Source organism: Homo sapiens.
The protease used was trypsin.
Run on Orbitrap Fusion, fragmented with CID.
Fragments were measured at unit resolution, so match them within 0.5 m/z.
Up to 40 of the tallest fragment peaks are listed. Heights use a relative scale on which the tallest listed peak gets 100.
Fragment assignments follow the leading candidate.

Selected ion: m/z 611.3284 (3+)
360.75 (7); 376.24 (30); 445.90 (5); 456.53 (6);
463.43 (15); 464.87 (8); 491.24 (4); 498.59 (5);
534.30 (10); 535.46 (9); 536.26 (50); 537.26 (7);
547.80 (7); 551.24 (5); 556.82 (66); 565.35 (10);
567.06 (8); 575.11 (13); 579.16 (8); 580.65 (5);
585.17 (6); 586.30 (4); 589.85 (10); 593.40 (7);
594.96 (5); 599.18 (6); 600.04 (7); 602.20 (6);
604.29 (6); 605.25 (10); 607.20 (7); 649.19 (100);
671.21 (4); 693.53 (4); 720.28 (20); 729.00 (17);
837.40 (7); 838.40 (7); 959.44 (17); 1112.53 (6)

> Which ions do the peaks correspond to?
376.24 → y1 +K[+229.1629]
536.26 → y2 +C[+57.0215]
607.20 → y3 +A
720.28 → y4 +L
360.75 → y4(2+)
445.90 → y5(2+) +K[+42.0106]
579.16 → b3 +[+229.1629]-SFD
1112.53 → b7
556.82 → b7(2+)
649.19 → b9(2+) +LA
729.00 → b10(2+) +C[+57.0215]
547.80 → b7-H2O(2+)
604.29 → b8-H2O(2+)
551.24 → a3
575.11 → y7-NH3(2+) or y7-H2O(2+)
605.25 → p-H2O(3+)
537.26 → y2 iso1

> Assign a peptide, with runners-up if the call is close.
[+229.1629]-SFDSEFK[+42.0106]LAC[+57.0215]K[+229.1629] [very strong]

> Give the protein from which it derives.
Cytoplasmic dynein 1 heavy chain 1 (DYNC1H1, Q14204), residues 4277 to 4287.

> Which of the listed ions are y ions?
y1, y2, y3, y4 and y5.

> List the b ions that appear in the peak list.
b3, b7, b9 and b10.